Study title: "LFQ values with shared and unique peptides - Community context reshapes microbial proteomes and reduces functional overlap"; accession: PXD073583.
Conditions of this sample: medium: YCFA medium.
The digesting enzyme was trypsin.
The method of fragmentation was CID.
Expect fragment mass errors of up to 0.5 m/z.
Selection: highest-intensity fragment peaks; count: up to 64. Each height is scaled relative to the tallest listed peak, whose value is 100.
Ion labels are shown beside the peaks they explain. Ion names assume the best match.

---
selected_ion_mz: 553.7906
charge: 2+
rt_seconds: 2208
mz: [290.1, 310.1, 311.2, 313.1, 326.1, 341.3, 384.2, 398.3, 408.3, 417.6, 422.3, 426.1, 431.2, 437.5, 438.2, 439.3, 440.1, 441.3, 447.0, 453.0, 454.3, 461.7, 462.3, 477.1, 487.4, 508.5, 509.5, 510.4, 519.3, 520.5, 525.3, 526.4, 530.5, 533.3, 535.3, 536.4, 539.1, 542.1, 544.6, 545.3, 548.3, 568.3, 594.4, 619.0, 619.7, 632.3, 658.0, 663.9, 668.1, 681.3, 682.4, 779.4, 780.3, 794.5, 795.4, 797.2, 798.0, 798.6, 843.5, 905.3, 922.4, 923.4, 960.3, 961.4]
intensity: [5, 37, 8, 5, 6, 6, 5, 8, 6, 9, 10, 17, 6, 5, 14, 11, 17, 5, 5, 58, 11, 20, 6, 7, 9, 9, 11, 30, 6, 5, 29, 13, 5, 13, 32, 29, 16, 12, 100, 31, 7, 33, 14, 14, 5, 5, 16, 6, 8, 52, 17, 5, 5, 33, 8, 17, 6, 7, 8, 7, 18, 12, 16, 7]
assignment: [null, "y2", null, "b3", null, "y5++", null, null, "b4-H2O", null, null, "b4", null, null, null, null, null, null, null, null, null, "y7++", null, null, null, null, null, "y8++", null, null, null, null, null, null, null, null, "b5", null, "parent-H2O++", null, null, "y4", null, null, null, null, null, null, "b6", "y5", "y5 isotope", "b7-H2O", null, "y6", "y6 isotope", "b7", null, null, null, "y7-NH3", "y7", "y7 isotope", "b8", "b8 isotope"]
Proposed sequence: SPQIIEEYK (almost certain, 99%)
Calculated monoisotopic mass: 1105.5655 Da; Precursor error: +1.0 ppm; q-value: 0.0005; Source protein: TIGR00255 family protein (SAMN02745229_01260, A0A1M5X399)